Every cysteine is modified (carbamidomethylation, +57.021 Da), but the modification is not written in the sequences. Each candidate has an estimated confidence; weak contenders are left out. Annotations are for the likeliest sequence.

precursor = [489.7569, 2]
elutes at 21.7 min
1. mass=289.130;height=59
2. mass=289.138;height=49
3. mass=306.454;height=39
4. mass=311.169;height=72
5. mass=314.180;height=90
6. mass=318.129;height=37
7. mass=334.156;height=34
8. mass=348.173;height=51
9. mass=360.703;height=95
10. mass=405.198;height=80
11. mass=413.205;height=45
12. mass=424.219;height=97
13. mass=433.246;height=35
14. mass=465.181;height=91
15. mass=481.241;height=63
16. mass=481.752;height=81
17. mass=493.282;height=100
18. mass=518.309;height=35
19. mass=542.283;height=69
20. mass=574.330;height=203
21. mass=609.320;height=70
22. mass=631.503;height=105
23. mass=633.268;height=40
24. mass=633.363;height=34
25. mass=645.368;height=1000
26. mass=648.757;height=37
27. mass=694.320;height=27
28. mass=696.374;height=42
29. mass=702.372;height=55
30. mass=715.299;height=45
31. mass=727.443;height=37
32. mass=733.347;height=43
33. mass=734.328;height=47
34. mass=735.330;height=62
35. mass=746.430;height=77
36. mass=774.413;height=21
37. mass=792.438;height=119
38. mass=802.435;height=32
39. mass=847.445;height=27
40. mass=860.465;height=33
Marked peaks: y5 = 574.33, y6 +A = 645.37, y7 +F = 792.44, b2 +WF = 334.16, b3 +A = 405.20, y6-H2O(2+) = 314.18
Possible identities: {"WFAGTQIR": "80%"}
Observed mass: 977.499 Da

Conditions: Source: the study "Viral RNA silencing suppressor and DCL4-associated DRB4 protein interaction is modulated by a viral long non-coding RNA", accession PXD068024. The sample comes from Nicotiana benthamiana. Conditions of this sample: material: leaf; treatment: TurboID-EYFP-p14 (bait); extract: streptavidin enrichment of biotinylated proteins; dose: 200 µM biotin; time: 40 h post-infiltration plus 6 h biotin; method: timsTOF Pro 2, DDA. Digestion enzyme: trypsin.